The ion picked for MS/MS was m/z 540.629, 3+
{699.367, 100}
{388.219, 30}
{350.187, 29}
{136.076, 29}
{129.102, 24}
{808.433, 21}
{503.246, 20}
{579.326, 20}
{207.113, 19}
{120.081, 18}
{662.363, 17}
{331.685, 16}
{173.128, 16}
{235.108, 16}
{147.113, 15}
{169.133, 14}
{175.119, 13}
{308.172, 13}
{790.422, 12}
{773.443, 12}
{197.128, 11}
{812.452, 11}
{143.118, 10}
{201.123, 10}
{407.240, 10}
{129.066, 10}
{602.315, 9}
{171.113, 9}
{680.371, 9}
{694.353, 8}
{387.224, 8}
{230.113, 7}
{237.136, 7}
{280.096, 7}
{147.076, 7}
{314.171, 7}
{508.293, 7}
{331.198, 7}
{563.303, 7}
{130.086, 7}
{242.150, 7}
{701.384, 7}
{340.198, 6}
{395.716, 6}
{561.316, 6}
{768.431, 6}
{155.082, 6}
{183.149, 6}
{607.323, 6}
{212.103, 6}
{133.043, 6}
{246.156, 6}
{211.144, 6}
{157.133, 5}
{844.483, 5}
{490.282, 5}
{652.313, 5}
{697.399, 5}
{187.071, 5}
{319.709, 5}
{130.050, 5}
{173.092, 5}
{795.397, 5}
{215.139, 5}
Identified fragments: {"y(1) +K": 147.113, "y(3) +PS": 331.198, "y(4) +G": 388.219, "y(5) +D": 503.246, "y(6) +V": 602.315, "y(7) +P": 699.367, "y(7)^2+": 350.187, "y(8) +L": 812.452, "y(12)^2+": 607.323, "b(2) +VH": 237.136, "b(3) +A": 308.172, "b(4) +V": 407.240, "b(5) +T": 508.293, "b(6) +A": 579.326, "b(7) +T": 680.371, "b(8) +Q": 808.433, "y(1)-H2O": 129.102, "y(1)-NH3": 130.086, "y(3)-NH3": 314.171, "b(5)-H2O": 490.282, "b(6)-H2O": 561.316, "b(7)-H2O": 662.363, "b(7)-H2O^2+": 331.685, "b(8)-H2O": 790.422, "b(8)-H2O^2+": 395.716, "internal-AV-CO": 143.118, "internal-GP": 155.082, "internal-PV-CO": 169.133, "internal-AV": 171.113, "internal-TA": 173.092, "internal-VT-CO": 173.128, "internal-LP-CO": 183.149, "internal-PV": 197.128, "internal-VT": 201.123, "internal-LP": 211.144, "internal-TQ-H2O": 212.103, "internal-TQ": 230.113, "internal-QL": 242.150}
Putative IDs: {"VHAVTATQLPVDGPSK": 0.99}
Mods: none; Formula: C71H118N20O23; Calculated monoisotopic mass: 1618.8679 Da; Intensity explained: 70%; Backbone bonds with an ion: 13 of 15; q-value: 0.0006; Neutral mass: 1618.865 Da; Residues the ladder does not order: V1-H2, P14-S15

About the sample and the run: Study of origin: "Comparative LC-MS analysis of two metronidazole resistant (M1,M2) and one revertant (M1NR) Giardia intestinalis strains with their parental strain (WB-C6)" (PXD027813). The sample comes from Giardia lamblia ATCC 50803. Recorded for this sample: material: trophozoite cells; medium: TYI-S-33; strain: WB-C6; genotype: parental, metronidazole sensitive. The proteins underwent trypsin digestion. Fragmentation was carried out by HCD, with Q Exactive Plus as the instrument.